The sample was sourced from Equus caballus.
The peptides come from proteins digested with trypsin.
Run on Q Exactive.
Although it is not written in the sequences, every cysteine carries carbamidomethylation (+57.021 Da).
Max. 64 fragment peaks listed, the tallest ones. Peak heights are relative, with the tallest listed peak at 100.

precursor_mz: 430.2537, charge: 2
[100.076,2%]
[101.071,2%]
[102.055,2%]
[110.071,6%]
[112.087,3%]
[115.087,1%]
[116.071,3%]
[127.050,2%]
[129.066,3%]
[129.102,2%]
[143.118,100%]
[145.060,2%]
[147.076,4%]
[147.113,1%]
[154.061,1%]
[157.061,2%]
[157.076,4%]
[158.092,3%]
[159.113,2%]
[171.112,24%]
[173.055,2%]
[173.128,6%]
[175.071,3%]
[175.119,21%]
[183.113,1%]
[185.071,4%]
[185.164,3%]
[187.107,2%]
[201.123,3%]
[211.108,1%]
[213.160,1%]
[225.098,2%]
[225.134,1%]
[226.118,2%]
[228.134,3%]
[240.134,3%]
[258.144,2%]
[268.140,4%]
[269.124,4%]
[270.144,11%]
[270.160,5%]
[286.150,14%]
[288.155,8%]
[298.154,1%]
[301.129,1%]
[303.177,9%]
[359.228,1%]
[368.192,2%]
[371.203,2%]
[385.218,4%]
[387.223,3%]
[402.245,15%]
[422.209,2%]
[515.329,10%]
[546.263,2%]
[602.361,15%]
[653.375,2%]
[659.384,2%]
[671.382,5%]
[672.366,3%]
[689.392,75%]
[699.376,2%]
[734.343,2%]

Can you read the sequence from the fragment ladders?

The precursor has m/z 430.2537 and charge 2+, which gives a neutral mass of 858.493 Da.

y-ion series, C-terminus onward, starting at 19.018 (water plus a proton):
y1 175.119: +156.101 = R
y2 303.177: +128.058 = Q
y3 402.245: +99.068 = V
y4 515.329: +113.084 = L/I
y5 602.361: +87.032 = S
y6 689.392: +87.031 = S
Subtract the last y ion from the whole peptide (MH+): 170.11 = maybe A + V, or G + L/I; order not shown

b ions in order from the N-terminus, measured from a proton (1.007):
b2 171.112: +170.105 = maybe A + V, or G + L/I; order not shown
b3 258.144: +87.032 = S

Reading, N- to C-terminus: <gap 170.105>SSLVQR (unresolved stretches are given as masses). Mass does not tell L from I, so L stands for either.

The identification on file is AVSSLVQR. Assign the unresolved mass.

Gap 170.105 -> AV (170.106)
Calculated mass 858.492 Da; observed 858.493 Da.

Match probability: 99%
Annotated peaks: 175.119 (y(1)); 303.177 (y(2)); 402.245 (y(3)); 515.329 (y(4)); 602.361 (y(5)); 689.392 (y(6)); 171.112 (b(2)); 258.144 (b(3)); 158.092 (y(1)-NH3); 286.150 (y(2)-NH3); 385.218 (y(3)-NH3); 671.382 (y(6)-H2O); 672.366 (y(6)-NH3); 240.134 (b(3)-H2O); 143.118 (a(2)); 147.076 (internal-SS-CO); 157.061 (internal-SS-H2O); 159.113 (internal-VS-CO); 173.128 (internal-SL-CO); 175.071 (internal-SS); 183.113 (internal-SL-H2O); 185.164 (internal-LV-CO); 187.107 (internal-VS); 201.123 (internal-SL); 213.160 (internal-LV); 228.134 (internal-VQ); 270.144 (internal-SSL-H2O); 288.155 (internal-SSL); 387.223 (internal-VSSL); 101.071 (imm. Q); 112.087 (imm. R-NH3)